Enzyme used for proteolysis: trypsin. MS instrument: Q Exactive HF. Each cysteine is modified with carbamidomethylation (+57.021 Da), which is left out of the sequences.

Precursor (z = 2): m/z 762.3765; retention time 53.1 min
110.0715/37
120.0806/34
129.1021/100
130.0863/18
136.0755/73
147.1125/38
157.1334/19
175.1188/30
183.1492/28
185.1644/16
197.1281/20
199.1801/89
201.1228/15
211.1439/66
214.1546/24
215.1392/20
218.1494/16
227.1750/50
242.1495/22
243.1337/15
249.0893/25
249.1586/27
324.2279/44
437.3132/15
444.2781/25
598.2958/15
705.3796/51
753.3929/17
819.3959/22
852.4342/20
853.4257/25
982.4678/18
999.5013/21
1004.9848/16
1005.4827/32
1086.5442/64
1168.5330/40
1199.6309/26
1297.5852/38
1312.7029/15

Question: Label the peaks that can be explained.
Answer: 147.1125 -> y1, 218.1494 -> y2, 853.4257 -> y7, 982.4678 -> y8, 1168.5330 -> y10, 1297.5852 -> y11, 227.1750 -> b2, 129.1021 -> y1-H2O, 130.0863 -> y1-NH3, 201.1228 -> y2-NH3, 199.1801 -> a2, 136.0755 -> imm(Y)

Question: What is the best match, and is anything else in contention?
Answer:
1. LLEGEEEETYLAK - 0.99